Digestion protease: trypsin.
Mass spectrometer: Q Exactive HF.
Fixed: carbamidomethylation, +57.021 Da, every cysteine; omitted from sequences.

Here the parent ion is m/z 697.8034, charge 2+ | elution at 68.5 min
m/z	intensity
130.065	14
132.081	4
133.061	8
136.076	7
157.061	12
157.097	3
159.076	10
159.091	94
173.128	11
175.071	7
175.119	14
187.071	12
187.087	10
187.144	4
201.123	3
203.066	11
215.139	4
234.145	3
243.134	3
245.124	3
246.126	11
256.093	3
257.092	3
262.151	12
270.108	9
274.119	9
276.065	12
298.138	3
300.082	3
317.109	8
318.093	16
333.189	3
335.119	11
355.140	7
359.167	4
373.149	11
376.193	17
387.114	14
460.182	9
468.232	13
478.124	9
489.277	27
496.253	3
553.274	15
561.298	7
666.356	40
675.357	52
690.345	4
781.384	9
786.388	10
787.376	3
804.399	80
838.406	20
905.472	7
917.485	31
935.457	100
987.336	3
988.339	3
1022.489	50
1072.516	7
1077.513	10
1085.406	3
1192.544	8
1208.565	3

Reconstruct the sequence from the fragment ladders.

Neutral mass 1393.592 Da (precursor m/z 697.8034, 2+).

The y-ion series, read from the C-terminus, with a start of 19.018 (water plus a proton):
y1 175.119: +156.101 = R
y2 262.151: +87.032 = S
y3 376.193: +114.042 = N
y4 489.277: +113.084 = L/I
y5 675.357: +186.080 = W
y6 804.399: +129.042 = E
y7 917.485: +113.086 = L/I
y8 1077.513: +160.028 = C(+57.02)
y9 1192.544: +115.031 = D
Taking the last y ion from MH+ leaves 202.06 = a gap that fits D + S (order open)

b ladder from the N-terminus, baseline proton = 1.007:
b2 203.066: +202.059 = a gap that fits A + M, or D + S (order open)
b3 318.093: +115.027 = D
b4 478.124: +160.031 = C(+57.02)

Reading, N- to C-terminus: (202.059 Da)DCLEWLNSR (unresolved stretches are given as masses). Leu and Ile weigh the same, so both are written L.

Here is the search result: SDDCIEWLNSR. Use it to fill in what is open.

The gap of 202.059 is SD, calculated 202.059.
Its calculated mass is 1393.593 Da, and the precursor gives 1393.592.

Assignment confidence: 0.99
Labelled peaks:
175.119	y1
262.151	y2
376.193	y3
489.277	y4
675.357	y5
804.399	y6
917.485	y7
1077.513	y8
1192.544	y9
203.066	b2
318.093	b3
478.124	b4
245.124	y2-NH3
359.167	y3-NH3
786.388	y6-H2O
787.376	y6-NH3
300.082	b3-H2O
175.071	a2
215.139	int. IE-CO
243.134	int. IE
246.126	int. CI-CO
274.119	int. CI
276.065	int. DC
159.091	imm. W
Apparently also in the isolation window: DAWSPGDLGYGTR/2 at m/z 697.82, with b2 187.071, y3 333.189, b3 373.149, b4 460.182, y4 496.253, y5 553.274, y6 666.356, y7 781.384, y8 838.406, y9 935.457, y10 1022.489, y11 1208.565